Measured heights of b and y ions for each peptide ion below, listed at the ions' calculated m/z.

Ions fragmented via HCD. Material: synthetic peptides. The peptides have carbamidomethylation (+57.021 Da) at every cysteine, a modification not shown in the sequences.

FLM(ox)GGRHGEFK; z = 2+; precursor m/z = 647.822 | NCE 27
(147.113,400) = y1
(261.160,470) = b2
(294.181,1000) = y2
(408.195,132) = b3
(408.203,132) = b7^2
(480.245,258) = y4
(501.235,283) = b9^2
(517.745,729) = y9^2
(574.287,488) = y10^2
(574.769,722) = b10^2
(617.304,266) = y5
(815.398,154) = b7
(887.448,576) = y8
(1001.462,504) = b9
(1034.484,397) = y9

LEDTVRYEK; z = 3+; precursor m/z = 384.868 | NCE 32
(147.113,1000) = y1
(243.134,190) = b2
(276.155,120) = y2
(347.698,86) = y5^2
(398.222,746) = y6^2
(439.219,241) = y3
(439.224,241) = b7^2
(455.735,760) = y7^2
(520.256,399) = y8^2
(595.320,650) = y4
(694.388,756) = y5
(795.436,740) = y6
(910.463,416) = y7

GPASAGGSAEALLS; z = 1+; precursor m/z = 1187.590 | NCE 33
(155.081,351) = b2
(219.134,103) = y2
(226.119,810) = b3
(313.151,566) = b4
(384.188,803) = b5
(441.209,522) = b6
(498.231,474) = b7
(585.263,473) = b8
(656.300,503) = b9
(785.342,745) = b10
(856.380,1000) = b11
(969.464,644) = b12
(1082.548,156) = b13

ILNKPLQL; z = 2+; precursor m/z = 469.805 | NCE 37
(132.102,268) = y1
(227.175,230) = b2
(260.160,464) = y2
(341.218,58) = b3
(373.245,70) = y3
(470.297,1000) = y4
(566.366,95) = b5
(598.392,211) = y5
(712.435,219) = y6
(825.519,105) = y7

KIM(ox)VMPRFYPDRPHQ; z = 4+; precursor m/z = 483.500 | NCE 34
(147.076,1000) = y1
(195.114,42) = b3^2
(242.186,82) = b2
(269.148,64) = y4^2
(284.135,107) = y2
(375.188,62) = y6^2
(381.188,69) = y3
(436.746,50) = b7^2
(488.290,86) = b4
(510.280,37) = b8^2
(517.604,32) = b12^3
(537.289,99) = y4
(563.938,49) = y13^3
(591.812,68) = b9^2
(595.641,434) = b14^3
(601.633,220) = y14^3
(656.831,381) = y10^2
(697.852,59) = b11^2
(722.351,398) = y11^2
(749.369,241) = y6
(771.885,467) = y12^2
(845.403,154) = y13^2

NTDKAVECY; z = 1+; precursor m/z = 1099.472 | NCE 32
(216.098,455) = b2
(331.125,124) = b3
(342.112,126) = y2
(459.220,254) = b4
(530.257,1000) = b5
(629.325,481) = b6
(758.368,183) = b7
(769.355,131) = y6

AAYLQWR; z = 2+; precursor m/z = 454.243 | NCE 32
(143.081,234) = b2
(175.119,183) = y1
(301.674,24) = y4^2
(306.145,167) = b3
(361.198,262) = y2
(383.206,38) = y5^2
(419.229,11) = b4
(489.257,906) = y3
(602.341,1000) = y4
(765.404,899) = y5
(836.441,154) = y6

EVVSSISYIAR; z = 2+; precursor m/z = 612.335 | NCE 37
(175.119,185) = y1
(229.118,494) = b2
(246.156,87) = y2
(328.187,45) = b3
(359.240,84) = y3
(361.713,2) = y6^2
(415.219,7) = b4
(522.303,134) = y4
(609.336,594) = y5
(722.420,249) = y6
(809.452,406) = y7
(896.484,1000) = y8
(995.552,541) = y9
(1094.620,7) = y10

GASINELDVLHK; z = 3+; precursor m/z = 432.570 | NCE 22
(129.066,195) = b2
(147.113,33) = y1
(216.098,49) = b3
(248.666,22) = y4^2
(284.172,40) = y2
(306.179,14) = y5^2
(329.182,5) = b4
(362.721,23) = y6^2
(397.256,48) = y3
(427.243,111) = y7^2
(484.264,415) = y8^2
(496.324,54) = y4
(540.806,170) = y9^2
(572.267,12) = b6
(584.322,1000) = y10^2
(611.351,164) = y5
(619.841,8) = y11^2
(724.435,90) = y6
(800.378,2) = b8
(853.478,47) = y7
(967.521,141) = y8

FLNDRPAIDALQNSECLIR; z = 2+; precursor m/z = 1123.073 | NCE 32
(175.119,349) = y1
(261.160,54) = b2
(288.203,47) = y2
(490.230,86) = b4
(561.318,198) = y4
(646.331,268) = b5
(777.392,34) = y6
(778.397,30) = b14^2
(878.462,1000) = y15^2
(891.435,63) = y7
(927.505,87) = b8
(935.976,42) = y16^2
(992.997,34) = y17^2
(1019.494,70) = y8
(1042.532,807) = b9
(1113.569,46) = b10
(1132.578,37) = y9
(1203.615,722) = y10
(1226.653,33) = b11
(1318.642,102) = y11
(1354.711,52) = b12
(1431.726,27) = y12
(1502.763,46) = y13
(1555.786,40) = b14
(1599.816,257) = y14
(1684.829,91) = b15

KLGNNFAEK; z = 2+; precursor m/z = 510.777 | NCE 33
(147.113,362) = y1
(242.186,74) = b2
(264.150,11) = b5^2
(276.155,138) = y2
(299.208,11) = b3
(337.685,19) = b6^2
(347.193,190) = y3
(413.251,15) = b4
(494.261,133) = y4
(527.294,105) = b5
(608.304,89) = y5
(674.362,93) = b6
(722.347,71) = y6
(745.399,107) = b7
(779.368,1000) = y7
(874.442,143) = b8
(892.452,728) = y8

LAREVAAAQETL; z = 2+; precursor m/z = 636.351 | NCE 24
(132.102,162) = y1
(185.128,19) = b2
(233.150,1000) = y2
(341.230,46) = b3
(356.211,38) = b7^2
(362.192,214) = y3
(391.730,138) = b8^2
(455.759,502) = b9^2
(470.272,41) = b4
(490.251,211) = y4
(520.280,991) = b10^2
(561.288,154) = y5
(569.341,292) = b5
(570.804,953) = b11^2
(632.325,73) = y6
(640.378,390) = b6
(703.362,71) = y7
(711.415,737) = b7
(782.452,816) = b8
(802.430,10) = y8
(910.510,806) = b9
(1039.553,983) = b10
(1087.574,23) = y10
(1140.601,78) = b11
(1158.611,11) = y11

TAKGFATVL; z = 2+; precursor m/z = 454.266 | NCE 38
(132.102,1000) = y1
(173.092,158) = b2
(231.170,214) = y2
(288.661,31) = b6^2
(301.187,91) = b3
(358.208,208) = b4
(505.277,484) = b5
(576.314,286) = b6
(677.362,285) = b7